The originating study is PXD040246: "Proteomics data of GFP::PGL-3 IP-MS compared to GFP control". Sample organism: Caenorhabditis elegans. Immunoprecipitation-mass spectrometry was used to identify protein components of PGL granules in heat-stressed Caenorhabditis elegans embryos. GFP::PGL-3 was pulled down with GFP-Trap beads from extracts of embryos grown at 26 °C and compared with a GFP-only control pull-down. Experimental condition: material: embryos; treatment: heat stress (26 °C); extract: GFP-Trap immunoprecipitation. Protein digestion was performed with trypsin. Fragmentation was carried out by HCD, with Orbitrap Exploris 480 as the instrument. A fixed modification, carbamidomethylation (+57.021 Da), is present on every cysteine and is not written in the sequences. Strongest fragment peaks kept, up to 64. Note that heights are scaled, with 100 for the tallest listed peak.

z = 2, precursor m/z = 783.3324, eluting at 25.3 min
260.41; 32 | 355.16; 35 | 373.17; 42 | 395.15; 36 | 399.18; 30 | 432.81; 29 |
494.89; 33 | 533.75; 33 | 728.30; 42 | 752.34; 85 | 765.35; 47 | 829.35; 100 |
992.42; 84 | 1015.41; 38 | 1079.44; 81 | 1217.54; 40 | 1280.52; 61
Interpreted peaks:
y_6: 829.35
y_7: 992.42
y_8: 1079.44
y_10: 1280.52
y_6-CH4SO: 765.35
y_5: 728.30
b_4: 373.17
b_4-H2O: 355.16
Assignment: DGLSNSYTDQM[Oxidation]YR
Probability correct: 0.99
Lower-ranked matches: none
Formula: C64H96N18O26S | Backbone bonds with an ion: 6 of 12 | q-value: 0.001 | Precursor neutral mass: 1564.650 Da